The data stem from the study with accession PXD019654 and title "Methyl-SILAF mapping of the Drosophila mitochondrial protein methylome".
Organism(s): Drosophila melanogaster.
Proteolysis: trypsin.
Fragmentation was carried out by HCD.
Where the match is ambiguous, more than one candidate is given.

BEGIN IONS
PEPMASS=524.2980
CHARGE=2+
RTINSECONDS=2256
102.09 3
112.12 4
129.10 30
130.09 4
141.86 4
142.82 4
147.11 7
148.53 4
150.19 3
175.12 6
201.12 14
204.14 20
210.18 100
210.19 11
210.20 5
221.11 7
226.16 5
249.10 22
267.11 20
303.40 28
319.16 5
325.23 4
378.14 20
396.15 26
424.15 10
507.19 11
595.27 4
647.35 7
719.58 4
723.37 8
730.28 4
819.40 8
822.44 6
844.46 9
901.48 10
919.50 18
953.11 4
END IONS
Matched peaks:
147.11  y1
204.14  y2
319.16  y3
595.27  y5
723.37  y6
822.44  y7
919.50  y8
226.16  b2
325.23  b3
844.46  b7
901.48  b8
129.10  y1-H2O
130.09  y1-NH3
Sequence: KPVKEFN[+0.9840]GK, 0.99
Error: +5.2 ppm; Share of listed intensity explained: 29%; Backbone bonds with an ion: 7 of 8; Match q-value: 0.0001; Neutral mass: 1046.581 Da